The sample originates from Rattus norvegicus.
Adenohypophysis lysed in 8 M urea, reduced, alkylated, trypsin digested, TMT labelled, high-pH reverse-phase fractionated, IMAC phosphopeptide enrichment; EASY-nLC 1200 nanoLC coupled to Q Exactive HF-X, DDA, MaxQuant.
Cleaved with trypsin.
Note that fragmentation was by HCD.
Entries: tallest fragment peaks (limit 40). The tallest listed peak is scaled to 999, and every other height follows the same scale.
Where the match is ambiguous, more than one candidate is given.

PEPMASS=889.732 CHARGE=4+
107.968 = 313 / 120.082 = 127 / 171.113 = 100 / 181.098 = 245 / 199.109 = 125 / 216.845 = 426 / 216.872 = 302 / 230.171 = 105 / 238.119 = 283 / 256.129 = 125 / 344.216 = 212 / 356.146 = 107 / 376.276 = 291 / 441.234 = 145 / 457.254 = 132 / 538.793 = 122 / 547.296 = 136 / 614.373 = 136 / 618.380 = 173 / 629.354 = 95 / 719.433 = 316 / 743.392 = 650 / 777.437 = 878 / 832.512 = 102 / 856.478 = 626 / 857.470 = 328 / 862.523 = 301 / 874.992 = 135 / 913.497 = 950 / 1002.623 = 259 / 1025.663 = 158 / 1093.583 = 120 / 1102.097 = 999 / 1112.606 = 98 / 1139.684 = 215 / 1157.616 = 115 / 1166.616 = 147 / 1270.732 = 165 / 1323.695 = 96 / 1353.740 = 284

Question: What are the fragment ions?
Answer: [(376.276, "y1"), (618.380, "y3"), (719.433, "y4"), (832.512, "y5"), (1002.623, "y7"), (1139.684, "y8"), (1270.732, "y9"), (874.992, "y13++"), (1102.097, "y17++"), (1166.616, "y18++"), (344.216, "b1"), (629.354, "b4"), (743.392, "b5"), (856.478, "b6"), (913.497, "b7"), (1353.740, "b11"), (1157.616, "y18-H2O++"), (1093.583, "b9-H2O"), (171.113, "int. LG"), (181.098, "int. PT-H2O"), (199.109, "int. PT"), (238.119, "int. GPT-H2O"), (256.129, "int. GPT"), (356.146, "int. EPE"), (441.234, "int. PTLE"), (230.171, "whole tag")]

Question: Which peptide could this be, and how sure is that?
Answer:
#1 [+229.1629]-NPSTNLGPTLEPEEVVEHLMHGILTNQK[+229.1629]: very strong

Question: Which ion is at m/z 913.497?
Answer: The annotation at m/z 913.497 is b7, which stands for the first 7 residues (NPSTNLG), charge 1+.